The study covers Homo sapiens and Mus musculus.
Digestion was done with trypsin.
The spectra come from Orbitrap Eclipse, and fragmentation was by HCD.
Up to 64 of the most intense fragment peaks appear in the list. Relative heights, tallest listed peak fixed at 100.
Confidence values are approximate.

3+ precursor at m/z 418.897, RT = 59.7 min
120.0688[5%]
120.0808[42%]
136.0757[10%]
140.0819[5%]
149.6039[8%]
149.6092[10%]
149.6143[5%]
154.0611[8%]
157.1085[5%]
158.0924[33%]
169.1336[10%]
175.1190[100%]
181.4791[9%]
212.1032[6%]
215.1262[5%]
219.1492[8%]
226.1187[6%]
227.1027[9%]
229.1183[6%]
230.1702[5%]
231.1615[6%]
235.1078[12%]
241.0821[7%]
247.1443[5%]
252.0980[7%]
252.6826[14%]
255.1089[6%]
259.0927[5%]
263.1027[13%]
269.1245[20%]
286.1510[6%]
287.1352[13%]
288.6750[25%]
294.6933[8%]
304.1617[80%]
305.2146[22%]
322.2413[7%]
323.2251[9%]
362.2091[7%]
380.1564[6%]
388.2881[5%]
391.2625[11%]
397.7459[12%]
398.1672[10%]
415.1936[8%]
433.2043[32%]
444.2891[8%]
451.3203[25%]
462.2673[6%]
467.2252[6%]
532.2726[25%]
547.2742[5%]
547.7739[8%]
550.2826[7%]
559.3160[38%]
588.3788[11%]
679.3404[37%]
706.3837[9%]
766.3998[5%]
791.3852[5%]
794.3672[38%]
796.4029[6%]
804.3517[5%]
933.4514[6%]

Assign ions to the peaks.
175.1190 [y1 +R], 304.1617 [y2 +E], 433.2043 [y3 +E], 532.2726 [y4 +V], 679.3404 [y5 +F], 794.3672 [y6 +D], 231.1615 [b1²⁺ +[TMTpro]-R], 288.6750 [b2²⁺ +D], 362.2091 [b3²⁺ +F], 157.1085 [y1-H2O], 158.0924 [y1-NH3], 286.1510 [y2-H2O], 287.1352 [y2-NH3], 415.1936 [y3-H2O], 559.3160 [b2-NH3], 706.3837 [b3-NH3], 219.1492 [int(FV-CO)], 229.1183 [int(VE)], 235.1078 [int(DF-CO)], 241.0821 [int(EE-H2O)], 247.1443 [int(FV)], 259.0927 [int(EE)], 263.1027 [int(DF)], 120.0808 [immonium F], 305.2146 [whole tag]

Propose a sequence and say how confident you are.
[TMTpro]-RDFVEER - near certain, 99%